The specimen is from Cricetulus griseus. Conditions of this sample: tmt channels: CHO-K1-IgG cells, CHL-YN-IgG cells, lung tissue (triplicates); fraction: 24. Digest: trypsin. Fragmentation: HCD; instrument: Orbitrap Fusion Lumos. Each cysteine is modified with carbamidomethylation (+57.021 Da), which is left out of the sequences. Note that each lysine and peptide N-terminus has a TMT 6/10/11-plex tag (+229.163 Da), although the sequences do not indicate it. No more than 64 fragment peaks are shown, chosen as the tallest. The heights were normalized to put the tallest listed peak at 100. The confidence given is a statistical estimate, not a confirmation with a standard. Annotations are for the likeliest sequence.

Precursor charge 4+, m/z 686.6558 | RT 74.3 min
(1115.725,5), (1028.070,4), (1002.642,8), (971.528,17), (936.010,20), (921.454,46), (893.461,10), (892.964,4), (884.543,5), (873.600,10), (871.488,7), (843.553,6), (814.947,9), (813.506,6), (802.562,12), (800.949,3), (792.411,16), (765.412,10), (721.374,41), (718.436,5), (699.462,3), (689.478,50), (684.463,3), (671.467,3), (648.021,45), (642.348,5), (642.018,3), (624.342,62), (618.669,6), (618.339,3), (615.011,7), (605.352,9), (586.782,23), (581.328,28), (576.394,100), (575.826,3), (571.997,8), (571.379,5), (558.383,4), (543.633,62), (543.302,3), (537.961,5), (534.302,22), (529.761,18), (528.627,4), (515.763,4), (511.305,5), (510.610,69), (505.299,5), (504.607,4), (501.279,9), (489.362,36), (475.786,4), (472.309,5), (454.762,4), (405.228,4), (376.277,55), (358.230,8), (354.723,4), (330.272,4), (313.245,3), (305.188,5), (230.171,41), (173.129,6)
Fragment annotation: 376.277: y1 +K, 489.362: y2 +L, 576.394: y3 +S, 689.478: y4 +L, 802.562: y5 +L, 873.600: y6 +A, 1002.642: y7 +E, 1115.725: y8 +L, 843.553: y11^2 +NKV, 358.230: b1 +Q, 505.299: b2 +F, 721.374: b4 +TD, 792.411: b5 +A, 921.454: b6 +E, 529.761: b7^2 +H, 586.782: b8^2 +N, 765.412: b9^2 +K, 510.610: b9^3, 814.947: b10^2 +V, 543.633: b10^3, 871.488: b11^2 +L, 581.328: b11^3, 936.010: b12^2 +E, 624.342: b12^3, 971.528: b13^2 +A, 648.021: b13^3, 1028.070: b14^2 +L, 558.383: y3-H2O, 671.467: y4-H2O, 893.461: a6, 472.309: NK internal, 571.379: NKV internal, 684.463: NKVL internal, 699.462: KVLE internal, 230.171: intact tag
Rank 1: QFTDAEHNKVLEALLSLK
Reliability: confident
Mass error: +1.9 ppm
Cleavages seen: 16 of 17
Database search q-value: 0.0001
Measured neutral mass: 2742.594 Da